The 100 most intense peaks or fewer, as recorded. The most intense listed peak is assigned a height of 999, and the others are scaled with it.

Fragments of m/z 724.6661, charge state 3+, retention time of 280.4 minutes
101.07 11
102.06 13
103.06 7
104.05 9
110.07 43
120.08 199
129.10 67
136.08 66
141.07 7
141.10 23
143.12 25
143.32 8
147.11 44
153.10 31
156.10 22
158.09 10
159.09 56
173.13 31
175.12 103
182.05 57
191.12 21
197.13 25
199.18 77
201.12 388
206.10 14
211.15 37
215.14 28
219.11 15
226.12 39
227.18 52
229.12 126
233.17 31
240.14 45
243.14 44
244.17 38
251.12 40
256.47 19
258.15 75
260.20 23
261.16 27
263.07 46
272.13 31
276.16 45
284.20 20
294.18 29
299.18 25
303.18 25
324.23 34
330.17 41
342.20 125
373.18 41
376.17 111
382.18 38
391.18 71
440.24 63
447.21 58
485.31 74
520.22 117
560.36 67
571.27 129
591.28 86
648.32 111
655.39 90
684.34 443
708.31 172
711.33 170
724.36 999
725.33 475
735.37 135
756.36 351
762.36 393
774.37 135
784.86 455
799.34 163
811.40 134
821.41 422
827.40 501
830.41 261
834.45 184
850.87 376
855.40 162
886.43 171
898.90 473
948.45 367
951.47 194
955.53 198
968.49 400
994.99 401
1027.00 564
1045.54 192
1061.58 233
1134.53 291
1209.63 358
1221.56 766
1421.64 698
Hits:
1) DIFPMFAESWWNKEDEK, 99%
Monoisotopic mass: 2170.9670 Da
Precursor mass error: +4.4 ppm
Bond coverage: 13 of 16
From protein: SAG-related sequence protein SRS40D (BN1205_065640, V4ZJH8)
Protein positions: 285-301
Species: Toxoplasma gondii
Residues whose order the peaks leave open: D1-I2, P4-M5, A7-E8
Assignments:
imm E	102.06
imm M	104.05
imm F	120.08
y1-18	129.10
y1	147.11
imm W	159.09
a2	201.12
b2	229.12
y2-18	258.15
y2	276.16
y3-18	373.18
internal-FPM	376.17
y3	391.18
internal-PMFA	447.21
y4	520.22
y5	648.32
y11^2	711.33
y6	762.36
y12^2	784.86
y14^2	898.90
y7	948.45
y8	1134.53
y9	1221.56
y11	1421.64

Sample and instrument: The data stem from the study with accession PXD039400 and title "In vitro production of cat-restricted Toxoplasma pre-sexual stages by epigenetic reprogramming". Species listed for the study: Homo sapiens and Toxoplasma gondii RH. Recorded for this sample: strain: RH AP2XII-1 mAID / AP2XI-2 mAID; material: infected human foreskin fibroblast cells; genotype: AP2XII-1 and AP2XI-2 conditional double knockdown (auxin-inducible degron); treatment: indole-3-acetic acid (AP2 depletion); time: 48 h; medium: DMEM with 10% fetal bovine serum. Digested with trypsin. What were the spectra measured on? Q Exactive HF.